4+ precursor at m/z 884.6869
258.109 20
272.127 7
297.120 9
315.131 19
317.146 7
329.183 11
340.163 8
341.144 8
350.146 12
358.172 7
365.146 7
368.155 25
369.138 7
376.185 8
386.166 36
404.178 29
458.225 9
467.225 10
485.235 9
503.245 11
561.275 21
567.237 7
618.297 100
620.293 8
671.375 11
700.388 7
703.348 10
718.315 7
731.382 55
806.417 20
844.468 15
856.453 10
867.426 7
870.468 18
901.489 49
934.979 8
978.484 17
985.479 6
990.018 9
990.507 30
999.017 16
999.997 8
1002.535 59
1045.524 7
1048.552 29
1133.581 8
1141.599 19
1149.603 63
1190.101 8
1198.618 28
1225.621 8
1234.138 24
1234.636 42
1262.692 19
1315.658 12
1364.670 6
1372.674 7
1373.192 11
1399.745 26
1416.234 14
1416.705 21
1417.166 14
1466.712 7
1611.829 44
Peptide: SSTGAVTTSNYANWVQQ(+0.98)KPDHLFTGLIGGTNNR
Estimated probability: 0.80
Other contenders: SSTGAVTTSNYANWVQ(+0.98)QKPDHLFTGLIGGTNNR (0.20)
The fragments leave the site open.
Precursor neutral mass: 3534.718 Da
Peaks accounted for for the first candidate:
561.275: y5
618.297: y6 +G
731.382: y7 +I
844.468: y8 +L
901.489: y9 +G
1002.535: y10 +T
1149.603: y11 +F
1262.692: y12 +L
1399.745: y13 +H
700.388: y13^2
1611.829: y15 +PD
806.417: y15^2
870.468: y16^2 +K
934.979: y17^2 +Q(+0.98)
999.017: y18^2 +Q
1048.552: y19^2 +V
1141.599: y20^2 +W
1198.618: y21^2 +N
1234.138: y22^2 +A
1315.658: y23^2 +Y
1372.674: y24^2 +N
1466.712: y26^2 +TS
404.178: b5
503.245: b6 +V
990.018: y18-H2O^2
990.507: y18-NH3^2
1190.101: y21-NH3^2
1225.621: y22-NH3^2
258.109: b3-H2O
315.131: b4-H2O
386.166: b5-H2O
485.235: b6-H2O
376.185: a5
317.146: int. STGA
329.183: int. TGAV
350.146: int. PDH
365.146: int. SNY
1234.636: y22^2 13C
1373.192: y24^2 13C

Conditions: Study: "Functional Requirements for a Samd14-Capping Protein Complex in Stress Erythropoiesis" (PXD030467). Mouse G1E-ΔEnh erythroid cells lacking Samd14 were engineered to express HA-tagged Samd14 or empty vector. Anti-HA pulldowns were analysed by mass spectrometry to find Samd14-interacting proteins, such as the actin capping protein complex. Recorded for this sample: organism: Mus musculus; material: G1E-ΔEnh cells, anti-HA pulldown. Measurements were performed with Q Exactive as the instrument.